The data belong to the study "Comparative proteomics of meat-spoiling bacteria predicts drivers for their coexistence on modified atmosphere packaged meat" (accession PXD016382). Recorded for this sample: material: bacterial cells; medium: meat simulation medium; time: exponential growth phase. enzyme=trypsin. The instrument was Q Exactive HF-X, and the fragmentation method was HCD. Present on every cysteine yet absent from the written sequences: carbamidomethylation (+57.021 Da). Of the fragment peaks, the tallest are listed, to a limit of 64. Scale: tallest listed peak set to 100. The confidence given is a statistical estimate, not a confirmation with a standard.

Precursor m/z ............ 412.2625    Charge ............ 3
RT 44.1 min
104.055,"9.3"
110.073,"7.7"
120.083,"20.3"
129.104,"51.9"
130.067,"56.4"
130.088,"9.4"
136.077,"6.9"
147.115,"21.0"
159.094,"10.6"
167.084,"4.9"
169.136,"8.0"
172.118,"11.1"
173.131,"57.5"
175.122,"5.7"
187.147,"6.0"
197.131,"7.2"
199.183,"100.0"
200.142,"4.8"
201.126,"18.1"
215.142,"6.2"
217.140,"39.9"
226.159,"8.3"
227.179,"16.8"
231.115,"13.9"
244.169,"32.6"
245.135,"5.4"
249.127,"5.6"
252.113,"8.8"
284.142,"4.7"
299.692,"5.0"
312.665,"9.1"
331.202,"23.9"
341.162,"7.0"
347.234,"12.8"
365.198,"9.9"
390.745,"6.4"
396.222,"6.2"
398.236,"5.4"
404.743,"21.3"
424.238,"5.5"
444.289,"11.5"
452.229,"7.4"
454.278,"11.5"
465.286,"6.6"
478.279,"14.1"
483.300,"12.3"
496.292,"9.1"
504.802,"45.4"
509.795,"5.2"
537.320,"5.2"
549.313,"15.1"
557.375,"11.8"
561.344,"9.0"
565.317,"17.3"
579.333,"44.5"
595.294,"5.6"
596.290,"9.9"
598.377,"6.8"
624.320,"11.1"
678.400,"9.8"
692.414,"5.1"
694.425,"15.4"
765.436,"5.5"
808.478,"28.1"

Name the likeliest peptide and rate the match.
LITVNHLISPK
ID confidence: 0.99

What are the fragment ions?
- a2, 199.183
- y1-H2O, 129.104
- y9 2+, 504.802
- y2, 244.169
- y7, 808.478
- y3, 331.202
- y7 2+, 404.743
- y1, 147.115
- b2, 227.179
- y5, 557.375
- y8 2+, 454.278
- y4, 444.289
- NHL internal, 365.198
- b6, 678.400
- y1-NH3, 130.088
- y9-NH3 2+, 496.292
- y10 2+, 561.344
- y2-H2O, 226.159
- immonium H, 110.073
- TVNH internal, 452.229

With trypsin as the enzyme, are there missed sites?
No missed cleavages.

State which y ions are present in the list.
y1, y2, y3, y4, y5, y7, y8, y9 and y10.

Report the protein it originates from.
DapH/DapD/GlmU-related protein (RAK27_00585, A0AAW9JL79, Carnobacterium maltaromaticum), residues 113 to 123.

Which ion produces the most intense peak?
That's a2 at m/z 199.183, in other words the first 2 residues (LI), charge 1+, minus CO.